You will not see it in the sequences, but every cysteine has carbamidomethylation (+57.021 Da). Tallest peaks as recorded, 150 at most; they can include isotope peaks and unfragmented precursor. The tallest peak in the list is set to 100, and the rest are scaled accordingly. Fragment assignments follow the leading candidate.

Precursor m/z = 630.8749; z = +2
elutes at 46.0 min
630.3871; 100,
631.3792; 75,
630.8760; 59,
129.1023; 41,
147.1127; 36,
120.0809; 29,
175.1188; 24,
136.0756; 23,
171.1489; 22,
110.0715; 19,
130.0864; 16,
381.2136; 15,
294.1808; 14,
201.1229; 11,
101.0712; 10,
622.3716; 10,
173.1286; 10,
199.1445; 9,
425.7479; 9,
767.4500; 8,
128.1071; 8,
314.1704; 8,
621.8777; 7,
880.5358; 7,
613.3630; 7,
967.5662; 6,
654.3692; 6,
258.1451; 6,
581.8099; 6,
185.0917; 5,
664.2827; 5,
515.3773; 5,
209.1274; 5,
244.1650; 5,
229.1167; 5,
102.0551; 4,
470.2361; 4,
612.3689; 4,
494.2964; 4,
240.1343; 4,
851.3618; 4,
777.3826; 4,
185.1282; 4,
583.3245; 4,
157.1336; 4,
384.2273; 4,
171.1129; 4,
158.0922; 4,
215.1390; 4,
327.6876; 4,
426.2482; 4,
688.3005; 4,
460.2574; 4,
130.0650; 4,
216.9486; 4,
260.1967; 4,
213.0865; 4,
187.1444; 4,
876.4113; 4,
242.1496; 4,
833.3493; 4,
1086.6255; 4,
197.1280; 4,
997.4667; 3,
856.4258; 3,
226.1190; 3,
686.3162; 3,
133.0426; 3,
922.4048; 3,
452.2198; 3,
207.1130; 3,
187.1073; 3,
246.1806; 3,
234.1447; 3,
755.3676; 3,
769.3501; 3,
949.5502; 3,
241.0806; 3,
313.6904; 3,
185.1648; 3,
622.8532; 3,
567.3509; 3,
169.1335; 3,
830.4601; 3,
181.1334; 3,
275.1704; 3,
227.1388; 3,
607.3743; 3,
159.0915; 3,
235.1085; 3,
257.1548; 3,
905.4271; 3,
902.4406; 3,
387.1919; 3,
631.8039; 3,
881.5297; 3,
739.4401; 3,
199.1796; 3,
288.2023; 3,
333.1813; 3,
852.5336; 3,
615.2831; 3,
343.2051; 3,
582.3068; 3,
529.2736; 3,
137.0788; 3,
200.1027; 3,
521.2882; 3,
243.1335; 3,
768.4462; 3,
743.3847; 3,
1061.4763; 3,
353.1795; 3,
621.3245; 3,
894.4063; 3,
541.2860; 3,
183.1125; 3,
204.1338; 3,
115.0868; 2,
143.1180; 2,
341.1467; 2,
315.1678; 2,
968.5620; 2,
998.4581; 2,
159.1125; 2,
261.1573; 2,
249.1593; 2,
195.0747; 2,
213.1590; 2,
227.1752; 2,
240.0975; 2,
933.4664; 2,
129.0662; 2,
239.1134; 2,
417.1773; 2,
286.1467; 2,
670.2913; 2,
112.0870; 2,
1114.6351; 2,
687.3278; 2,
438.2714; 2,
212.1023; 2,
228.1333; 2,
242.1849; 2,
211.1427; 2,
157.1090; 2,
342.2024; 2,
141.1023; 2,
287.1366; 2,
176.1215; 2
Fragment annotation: a1 = 101.0712, immonium R-NH3 = 112.0870, immonium F = 120.0809, y1-H2O = 129.1023, y1-NH3 = 130.0864, y1 = 147.1127, y2 = 294.1808, b5++ = 327.6876, y3 = 381.2136, b6++ = 384.2273, y4 = 494.2964, b4 = 541.2860, y5 = 607.3743, parent++ = 630.8760, parent++ isotope = 631.3792, b5 = 654.3692, b6 = 767.4500, b7 = 880.5358, b8-H2O = 949.5502, b8 = 967.5662, b8 isotope = 968.5620, b9 = 1114.6351
Assignment: QRQQILLSFK
ID confidence: very strong, 99%
Other contenders: none
Modifications: none
Mass error: +0.2 ppm
Bond coverage: 6 of 9
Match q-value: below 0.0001

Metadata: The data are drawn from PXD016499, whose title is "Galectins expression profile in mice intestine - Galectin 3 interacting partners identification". Sampled organism(s): Mus musculus. The sample: strain: C57BL/6; material: jejunum enterocytes. Protease for the digest: trypsin. Fragment ions were generated by HCD.